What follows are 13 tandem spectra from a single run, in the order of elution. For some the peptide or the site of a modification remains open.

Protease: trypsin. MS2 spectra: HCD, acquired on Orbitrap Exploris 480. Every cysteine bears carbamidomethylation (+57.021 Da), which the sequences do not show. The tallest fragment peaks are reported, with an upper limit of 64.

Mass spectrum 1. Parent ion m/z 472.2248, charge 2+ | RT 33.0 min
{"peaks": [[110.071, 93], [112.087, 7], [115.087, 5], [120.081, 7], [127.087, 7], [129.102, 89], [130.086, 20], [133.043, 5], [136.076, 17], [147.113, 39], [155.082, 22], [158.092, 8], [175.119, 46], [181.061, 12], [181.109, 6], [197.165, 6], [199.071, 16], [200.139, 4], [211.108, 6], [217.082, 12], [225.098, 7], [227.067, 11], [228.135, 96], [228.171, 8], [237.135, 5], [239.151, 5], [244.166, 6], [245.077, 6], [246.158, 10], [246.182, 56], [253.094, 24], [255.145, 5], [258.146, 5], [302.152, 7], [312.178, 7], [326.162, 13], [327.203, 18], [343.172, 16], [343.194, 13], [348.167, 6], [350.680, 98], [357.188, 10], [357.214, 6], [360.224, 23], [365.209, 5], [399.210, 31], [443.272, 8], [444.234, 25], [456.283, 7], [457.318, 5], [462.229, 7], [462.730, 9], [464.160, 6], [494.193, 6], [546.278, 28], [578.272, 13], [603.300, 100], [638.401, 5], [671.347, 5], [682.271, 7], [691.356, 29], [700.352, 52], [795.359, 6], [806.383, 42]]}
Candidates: {"HDISCVGR": 0.98}
Mods: only the fixed ones
Backbone bonds with an ion: 4 of 7
Termini: one end was not made by the enzyme
Residues the ladder does not order: S4-G7
Fragment matches:
110.071,imm(H)
175.119,y1
806.383,y7
691.356,y6
253.094,b2
578.272,y5
158.092,y1-17
225.098,a2
112.087,imm(R-17)
348.167,b3-18
133.043,imm(C(cam))

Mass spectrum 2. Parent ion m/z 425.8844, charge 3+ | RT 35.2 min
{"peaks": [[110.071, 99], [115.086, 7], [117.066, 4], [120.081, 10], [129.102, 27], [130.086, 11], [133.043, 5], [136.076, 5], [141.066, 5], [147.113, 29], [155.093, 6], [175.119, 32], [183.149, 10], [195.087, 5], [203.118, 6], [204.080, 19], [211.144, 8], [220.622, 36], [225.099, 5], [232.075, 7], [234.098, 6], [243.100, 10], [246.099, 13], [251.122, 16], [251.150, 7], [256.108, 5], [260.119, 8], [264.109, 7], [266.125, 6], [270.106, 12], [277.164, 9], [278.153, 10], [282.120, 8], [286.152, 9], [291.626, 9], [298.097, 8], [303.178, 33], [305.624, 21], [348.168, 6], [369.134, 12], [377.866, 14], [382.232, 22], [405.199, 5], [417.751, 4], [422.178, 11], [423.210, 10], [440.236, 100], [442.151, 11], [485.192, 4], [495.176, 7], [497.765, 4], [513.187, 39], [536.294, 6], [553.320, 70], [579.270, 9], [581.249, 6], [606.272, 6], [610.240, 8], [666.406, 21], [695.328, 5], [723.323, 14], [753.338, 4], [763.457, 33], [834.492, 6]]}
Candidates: {"GSHCAPLLHQR": 0.99}
Mods: only the fixed ones
Backbone bonds with an ion: 9 of 10
Termini: one end was not made by the enzyme
Residues the ladder does not order: G1-S2
Fragment matches:
440.236,y3
110.071,imm(H)
553.320,y4
513.187,b5
220.622,y3^2
763.457,y6
303.178,y2
175.119,y1
382.232,y6^2
305.624,b6^2
666.406,y5
204.080,CA-28 internal
723.323,b7
377.866,y9^3
369.134,HCA internal
442.151,b4
183.149,PL-28 internal
423.210,y3-17
286.152,y2-17
277.164,y4^2
282.120,b3
298.097,HC internal
610.240,b6
211.144,PL internal
251.150,LH internal
264.109,b3-18
232.075,CA internal
495.176,b5-18
536.294,y4-17
266.125,HQ internal
834.492,y7
133.043,imm(C(cam))
225.099,SH internal
695.328,a7
417.751,y7^2
485.192,a5
497.765,y8^2
117.066,a2

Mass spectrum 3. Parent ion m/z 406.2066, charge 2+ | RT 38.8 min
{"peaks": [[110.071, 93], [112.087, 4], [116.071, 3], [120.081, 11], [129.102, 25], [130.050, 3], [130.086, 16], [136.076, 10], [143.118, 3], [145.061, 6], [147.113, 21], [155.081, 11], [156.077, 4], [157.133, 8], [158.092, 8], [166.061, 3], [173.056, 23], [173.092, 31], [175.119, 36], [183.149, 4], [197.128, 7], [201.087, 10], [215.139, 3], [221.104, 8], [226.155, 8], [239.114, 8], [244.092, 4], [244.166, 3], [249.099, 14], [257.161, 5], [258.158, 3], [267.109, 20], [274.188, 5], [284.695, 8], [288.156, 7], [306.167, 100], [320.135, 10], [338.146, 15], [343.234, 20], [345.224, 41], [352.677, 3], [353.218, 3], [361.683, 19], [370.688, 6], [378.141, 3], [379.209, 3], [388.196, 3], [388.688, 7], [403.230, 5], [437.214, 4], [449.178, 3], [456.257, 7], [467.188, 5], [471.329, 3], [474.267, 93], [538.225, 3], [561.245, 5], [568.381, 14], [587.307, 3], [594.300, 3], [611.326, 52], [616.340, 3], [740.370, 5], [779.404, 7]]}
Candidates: {"AEHEAVR": 0.99}
Mods: none
Backbone bonds with an ion: 6 of 6
Termini: one end was not made by the enzyme
Residues the ladder does not order: none
Fragment matches:
306.167,y5^2
110.071,imm(H)
474.267,y4
611.326,y5
345.224,y3
175.119,y1
173.092,a2
267.109,EH internal
361.683,y6-18^2
338.146,b3
249.099,EH-18 internal
320.135,b3-18
201.087,b2
158.092,y1-17
239.114,EH-28 internal
456.257,y4-18
370.688,y6^2
274.188,y2
467.188,b4
740.370,y6
257.161,y2-17
437.214,HEAV internal
112.087,imm(R-17)
538.225,b5
594.300,y5-17
449.178,b4-18

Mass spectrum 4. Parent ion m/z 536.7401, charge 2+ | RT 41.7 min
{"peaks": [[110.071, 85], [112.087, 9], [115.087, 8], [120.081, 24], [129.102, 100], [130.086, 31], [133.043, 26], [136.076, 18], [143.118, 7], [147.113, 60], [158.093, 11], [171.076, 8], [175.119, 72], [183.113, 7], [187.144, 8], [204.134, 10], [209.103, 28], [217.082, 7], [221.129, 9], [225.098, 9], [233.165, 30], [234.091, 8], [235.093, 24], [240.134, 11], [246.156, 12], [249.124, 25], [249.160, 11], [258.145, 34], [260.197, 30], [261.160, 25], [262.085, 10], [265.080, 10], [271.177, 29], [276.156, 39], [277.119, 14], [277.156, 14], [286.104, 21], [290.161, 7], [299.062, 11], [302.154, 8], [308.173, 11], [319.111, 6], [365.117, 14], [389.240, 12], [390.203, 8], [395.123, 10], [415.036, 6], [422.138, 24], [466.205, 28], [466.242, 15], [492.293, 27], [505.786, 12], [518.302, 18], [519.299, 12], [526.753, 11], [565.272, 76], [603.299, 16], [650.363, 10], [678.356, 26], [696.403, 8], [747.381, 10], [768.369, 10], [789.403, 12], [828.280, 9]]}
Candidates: {"HAGAEVICTD": 0.99}
Mods: only the fixed ones
Backbone bonds with an ion: 5 of 9
Termini: one end was not made by the enzyme
Residues the ladder does not order: H1-A2, G3-E5, T9-D10
Fragment matches:
110.071,imm(H)
565.272,b6
466.205,b5
209.103,b2
678.356,b7
133.043,imm(C(cam))
235.093,y2
395.123,y3
650.363,a7
217.082,y2-18

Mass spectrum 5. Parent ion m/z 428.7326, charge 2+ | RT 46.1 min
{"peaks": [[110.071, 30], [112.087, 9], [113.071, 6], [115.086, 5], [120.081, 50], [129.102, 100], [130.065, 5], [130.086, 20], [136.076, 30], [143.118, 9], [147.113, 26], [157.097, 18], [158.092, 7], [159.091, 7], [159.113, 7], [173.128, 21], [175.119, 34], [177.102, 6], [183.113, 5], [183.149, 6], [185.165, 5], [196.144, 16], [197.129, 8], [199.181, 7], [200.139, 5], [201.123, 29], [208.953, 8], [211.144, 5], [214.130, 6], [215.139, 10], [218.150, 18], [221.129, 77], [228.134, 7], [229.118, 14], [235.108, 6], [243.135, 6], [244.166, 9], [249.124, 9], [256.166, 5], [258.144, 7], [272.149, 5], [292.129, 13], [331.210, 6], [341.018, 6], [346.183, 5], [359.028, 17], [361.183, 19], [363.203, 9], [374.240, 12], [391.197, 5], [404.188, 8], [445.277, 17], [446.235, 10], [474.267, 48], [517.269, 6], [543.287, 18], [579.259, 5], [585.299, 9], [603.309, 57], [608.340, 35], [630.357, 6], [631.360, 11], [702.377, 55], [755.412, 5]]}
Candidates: {"TFYAGVAK": 0.99}
Mods: none
Backbone bonds with an ion: 6 of 7
Termini: one end was not made by the enzyme
Residues the ladder does not order: G5-V6
Fragment matches:
129.102,y1-18
221.129,a2
120.081,imm(F)
608.340,y6
136.076,imm(Y)
201.123,y2-17
147.113,y1
130.086,y1-17
218.150,y2
445.277,y5
292.129,YAG internal
374.240,y4
249.124,b2
228.134,AGV internal
391.197,YAGV internal
200.139,y2-18
755.412,y7

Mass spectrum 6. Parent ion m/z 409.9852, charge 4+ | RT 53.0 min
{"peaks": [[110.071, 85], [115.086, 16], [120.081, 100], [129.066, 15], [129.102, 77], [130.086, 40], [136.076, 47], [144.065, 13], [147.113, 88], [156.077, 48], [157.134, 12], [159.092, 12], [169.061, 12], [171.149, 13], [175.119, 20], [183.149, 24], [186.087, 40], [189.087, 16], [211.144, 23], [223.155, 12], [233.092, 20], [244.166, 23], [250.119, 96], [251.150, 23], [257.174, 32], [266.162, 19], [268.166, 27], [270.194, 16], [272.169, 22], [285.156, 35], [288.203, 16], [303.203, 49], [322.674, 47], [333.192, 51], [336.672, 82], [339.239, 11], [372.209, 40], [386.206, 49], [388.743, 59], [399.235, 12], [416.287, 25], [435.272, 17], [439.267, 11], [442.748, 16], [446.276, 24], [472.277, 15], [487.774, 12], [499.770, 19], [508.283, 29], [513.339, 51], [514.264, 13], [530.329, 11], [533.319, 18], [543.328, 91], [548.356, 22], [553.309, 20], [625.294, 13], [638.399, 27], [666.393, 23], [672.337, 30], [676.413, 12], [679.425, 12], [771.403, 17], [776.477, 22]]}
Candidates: {"GQVVFLDTPGIHKPK as its M+1 isotope": 0.99}
Mods: none
Backbone bonds with an ion: 7 of 14
Residues the ladder does not order: G1-Q2, V4-D7, G10-K13
Fragment matches:
120.081,imm(F)
147.113,y1
110.071,imm(H)
129.102,y1-18
388.743,y7^2
130.086,y1-17
186.087,b2
285.156,b3
268.166,PGI internal
244.166,y2
776.477,y7
533.319,PGIHK internal
514.264,b5-17
169.061,b2-17
679.425,y6
487.774,y9-18^2
439.267,y8^2

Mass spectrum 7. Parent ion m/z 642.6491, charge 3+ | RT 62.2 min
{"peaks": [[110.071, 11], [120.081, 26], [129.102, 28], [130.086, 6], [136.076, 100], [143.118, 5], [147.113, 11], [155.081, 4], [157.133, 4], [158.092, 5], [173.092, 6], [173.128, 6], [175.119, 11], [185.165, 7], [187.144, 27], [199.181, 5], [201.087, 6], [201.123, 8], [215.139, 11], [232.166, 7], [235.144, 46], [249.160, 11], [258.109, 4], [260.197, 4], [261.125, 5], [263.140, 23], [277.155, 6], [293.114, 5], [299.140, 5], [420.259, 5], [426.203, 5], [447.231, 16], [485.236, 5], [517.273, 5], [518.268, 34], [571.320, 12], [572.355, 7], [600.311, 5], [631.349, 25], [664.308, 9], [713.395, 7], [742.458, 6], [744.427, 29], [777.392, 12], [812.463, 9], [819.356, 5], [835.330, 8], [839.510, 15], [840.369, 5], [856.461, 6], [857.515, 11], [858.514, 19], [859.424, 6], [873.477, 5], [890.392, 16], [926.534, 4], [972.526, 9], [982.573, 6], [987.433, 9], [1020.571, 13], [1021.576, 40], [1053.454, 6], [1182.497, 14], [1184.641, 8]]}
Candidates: {"KLSDEDMAYEILASQGR": 0.99}
Mods: none
Backbone bonds with an ion: 8 of 16
Termini: one end was not made by the enzyme
Residues the ladder does not order: K1-M7, S14-G16
Fragment matches:
136.076,imm(Y)
518.268,y5
631.349,y6
890.392,b8
447.231,y4
1182.497,b10
175.119,y1
1053.454,b9
873.477,y8
158.092,y1-17
819.356,b7

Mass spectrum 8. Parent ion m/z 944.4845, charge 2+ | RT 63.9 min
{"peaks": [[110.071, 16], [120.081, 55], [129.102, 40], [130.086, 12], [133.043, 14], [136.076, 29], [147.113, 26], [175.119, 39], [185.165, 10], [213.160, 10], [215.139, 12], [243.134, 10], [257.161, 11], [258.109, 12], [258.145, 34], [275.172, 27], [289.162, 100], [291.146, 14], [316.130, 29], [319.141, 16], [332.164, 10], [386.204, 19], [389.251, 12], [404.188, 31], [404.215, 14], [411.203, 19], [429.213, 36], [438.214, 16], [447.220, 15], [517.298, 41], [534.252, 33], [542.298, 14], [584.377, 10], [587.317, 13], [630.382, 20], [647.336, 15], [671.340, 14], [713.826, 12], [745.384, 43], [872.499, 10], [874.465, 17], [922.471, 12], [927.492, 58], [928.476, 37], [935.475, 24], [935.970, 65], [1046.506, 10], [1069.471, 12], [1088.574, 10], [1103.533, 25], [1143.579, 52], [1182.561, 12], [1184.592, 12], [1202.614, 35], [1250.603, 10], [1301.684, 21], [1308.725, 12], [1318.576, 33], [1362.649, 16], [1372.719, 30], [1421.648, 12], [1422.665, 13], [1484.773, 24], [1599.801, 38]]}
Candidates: {"RAEVFTGPGLDLLDDNR": 0.65}
Fragment matches:
289.162,y2
935.970,prec-17^2
120.081,imm(F)
1143.579,b11
745.384,y6
175.119,y1
1599.801,b15
404.188,y3
935.475,prec-18^2
1484.773,b14
447.220,AEVF internal
1184.592,y11

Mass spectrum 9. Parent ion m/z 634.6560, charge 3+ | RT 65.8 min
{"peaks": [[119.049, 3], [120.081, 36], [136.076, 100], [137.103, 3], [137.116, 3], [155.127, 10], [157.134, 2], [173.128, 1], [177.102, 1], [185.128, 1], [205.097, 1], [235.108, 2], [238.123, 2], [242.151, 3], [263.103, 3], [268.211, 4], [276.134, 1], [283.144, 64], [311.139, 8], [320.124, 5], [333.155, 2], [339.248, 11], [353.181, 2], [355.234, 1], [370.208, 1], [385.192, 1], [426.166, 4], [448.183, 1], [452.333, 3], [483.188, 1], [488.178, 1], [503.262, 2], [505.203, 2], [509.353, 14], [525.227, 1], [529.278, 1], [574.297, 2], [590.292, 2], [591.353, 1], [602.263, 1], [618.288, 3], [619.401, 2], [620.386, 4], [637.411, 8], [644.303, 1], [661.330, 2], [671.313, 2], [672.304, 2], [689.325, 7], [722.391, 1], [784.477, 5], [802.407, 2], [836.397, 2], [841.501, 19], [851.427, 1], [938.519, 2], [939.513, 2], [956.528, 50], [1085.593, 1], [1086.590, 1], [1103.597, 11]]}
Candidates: {"AITAHDLEAEGAMALLM(+15.99)K as its M+1 isotope": 0.55}
Fragment matches:
353.181,y6-17^2
590.292,b12^2
157.134,a2
591.353,y5
722.391,b7
185.128,b2
851.427,b8

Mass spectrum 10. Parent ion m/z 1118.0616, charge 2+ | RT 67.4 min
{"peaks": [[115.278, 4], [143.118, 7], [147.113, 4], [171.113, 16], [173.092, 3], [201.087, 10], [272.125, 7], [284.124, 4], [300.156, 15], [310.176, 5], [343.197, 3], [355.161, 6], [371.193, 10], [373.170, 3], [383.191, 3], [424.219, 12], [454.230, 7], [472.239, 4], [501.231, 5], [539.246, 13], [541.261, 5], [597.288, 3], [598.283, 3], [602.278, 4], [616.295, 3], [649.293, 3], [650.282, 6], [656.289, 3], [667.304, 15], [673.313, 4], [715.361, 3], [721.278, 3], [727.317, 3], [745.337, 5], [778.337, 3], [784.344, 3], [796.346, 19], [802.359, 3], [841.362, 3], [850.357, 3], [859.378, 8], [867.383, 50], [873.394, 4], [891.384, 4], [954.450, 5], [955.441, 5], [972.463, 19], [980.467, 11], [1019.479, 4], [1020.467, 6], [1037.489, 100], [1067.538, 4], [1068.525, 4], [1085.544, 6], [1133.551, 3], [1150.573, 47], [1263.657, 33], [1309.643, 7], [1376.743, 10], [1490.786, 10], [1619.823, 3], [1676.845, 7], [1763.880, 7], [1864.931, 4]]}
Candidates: {"VAEATSGENLLIGIAEQDNYK": 0.99}
Mods: none
Backbone bonds with an ion: 20 of 20
Termini: one end was not made by the enzyme
Residues the ladder does not order: none
Fragment matches:
1037.489,y9
867.383,y7
1150.573,y10
1263.657,y11
796.346,y6
972.463,b10
171.113,b2
300.156,b3
667.304,y5
539.246,y4
424.219,y3
980.467,y8
201.087,AE internal
371.193,b4
1490.786,y13
1376.743,y12
859.378,b9
1763.880,y16
1676.845,y15
272.125,AEA internal
454.230,b5-18
143.118,a2
1020.467,y9-17
1085.544,b11
650.282,y5-17
955.441,b10-17
745.337,b8
310.176,y2
954.450,b10-18
541.261,b6-18
1068.525,y20^2
147.113,y1
1019.479,y9-18
1864.931,y17
472.239,b5
1067.538,b11-18
778.337,y6-18
850.357,y7-17
373.170,AEAT internal
1133.551,y10-17
598.283,b7-18
649.293,y5-18
173.092,AT internal
841.362,b9-18
1619.823,y14
343.197,a4
616.295,b7

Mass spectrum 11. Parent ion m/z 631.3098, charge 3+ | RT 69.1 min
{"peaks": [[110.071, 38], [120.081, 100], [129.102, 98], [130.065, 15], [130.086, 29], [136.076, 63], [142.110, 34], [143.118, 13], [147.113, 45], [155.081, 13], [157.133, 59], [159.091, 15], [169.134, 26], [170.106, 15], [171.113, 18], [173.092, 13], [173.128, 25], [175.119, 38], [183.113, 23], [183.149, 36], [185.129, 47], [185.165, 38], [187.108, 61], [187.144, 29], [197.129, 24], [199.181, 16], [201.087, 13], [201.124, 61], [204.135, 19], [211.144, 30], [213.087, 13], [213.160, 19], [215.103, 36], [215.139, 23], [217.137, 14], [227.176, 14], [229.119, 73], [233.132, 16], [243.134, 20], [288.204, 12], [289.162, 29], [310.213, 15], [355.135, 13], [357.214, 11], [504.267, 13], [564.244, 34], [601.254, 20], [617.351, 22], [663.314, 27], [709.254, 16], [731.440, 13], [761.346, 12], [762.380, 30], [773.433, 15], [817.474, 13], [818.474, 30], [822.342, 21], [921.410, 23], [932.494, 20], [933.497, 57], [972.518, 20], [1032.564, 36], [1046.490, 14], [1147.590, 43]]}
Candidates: {"LAVAQGDLVPLVVGCAEK + an iron(III) ion in place of three protons (+52.911 Da) (site open)": 0.40}
Fragment matches:
129.102,y1-18
157.133,a2
185.129,b2
147.113,y1
564.244,y5
762.380,y7
130.086,y1-17
663.314,y6
972.518,y9

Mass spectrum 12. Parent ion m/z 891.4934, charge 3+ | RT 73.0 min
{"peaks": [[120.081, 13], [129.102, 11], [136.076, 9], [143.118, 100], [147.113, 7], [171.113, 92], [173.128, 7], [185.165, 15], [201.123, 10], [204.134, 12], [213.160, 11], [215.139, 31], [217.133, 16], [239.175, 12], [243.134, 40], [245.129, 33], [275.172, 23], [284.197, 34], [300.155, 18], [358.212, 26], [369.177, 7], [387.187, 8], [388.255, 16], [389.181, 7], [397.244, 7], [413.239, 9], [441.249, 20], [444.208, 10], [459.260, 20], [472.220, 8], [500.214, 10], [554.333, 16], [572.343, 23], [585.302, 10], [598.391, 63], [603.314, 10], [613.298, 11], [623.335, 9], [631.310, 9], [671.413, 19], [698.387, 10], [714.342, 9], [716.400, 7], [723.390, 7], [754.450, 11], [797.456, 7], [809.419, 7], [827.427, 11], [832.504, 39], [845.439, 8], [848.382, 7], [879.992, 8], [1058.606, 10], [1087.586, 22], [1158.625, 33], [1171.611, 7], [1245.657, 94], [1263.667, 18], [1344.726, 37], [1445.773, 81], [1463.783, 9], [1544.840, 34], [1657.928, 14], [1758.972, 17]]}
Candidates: unknown

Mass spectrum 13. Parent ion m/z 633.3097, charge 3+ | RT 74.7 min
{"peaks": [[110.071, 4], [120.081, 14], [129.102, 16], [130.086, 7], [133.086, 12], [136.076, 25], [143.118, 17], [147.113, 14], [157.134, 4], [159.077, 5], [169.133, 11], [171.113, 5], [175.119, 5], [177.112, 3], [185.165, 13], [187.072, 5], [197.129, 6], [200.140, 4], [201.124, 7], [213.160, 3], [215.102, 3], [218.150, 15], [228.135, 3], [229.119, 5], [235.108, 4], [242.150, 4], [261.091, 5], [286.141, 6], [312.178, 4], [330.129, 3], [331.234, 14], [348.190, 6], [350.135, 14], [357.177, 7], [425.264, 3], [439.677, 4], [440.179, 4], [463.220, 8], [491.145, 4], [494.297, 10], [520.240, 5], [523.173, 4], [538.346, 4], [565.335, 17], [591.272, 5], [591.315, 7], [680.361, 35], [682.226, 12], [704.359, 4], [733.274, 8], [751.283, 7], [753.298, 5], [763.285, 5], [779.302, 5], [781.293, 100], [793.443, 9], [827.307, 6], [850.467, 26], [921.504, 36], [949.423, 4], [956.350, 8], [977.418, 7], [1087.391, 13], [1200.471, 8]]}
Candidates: {"DAISIEVPVAGLDAYLAK + an iron(III) ion in place of three protons (+52.911 Da) (site open)": 0.90}
Fragment matches:
781.293,b7
921.504,y9
680.361,y6
850.467,y8
136.076,imm(Y)
143.118,VA-28 internal
565.335,y5
129.102,y1-18
218.150,y2
350.135,DAY internal
147.113,y1
331.234,y3
682.226,b6
169.133,VP-28 internal
494.297,y4
793.443,y7
463.220,LDAY internal
357.177,AGLD internal
977.418,b9
130.086,y1-17
201.124,y2-17
197.129,VP internal
348.190,AYL internal
286.141,GLD internal
763.285,b7-18
229.119,LD internal
753.298,a7
187.072,b2
171.113,VA internal
159.077,a2
949.423,a9
200.140,y2-18
235.108,AY internal
242.150,AGL internal
228.135,VAG internal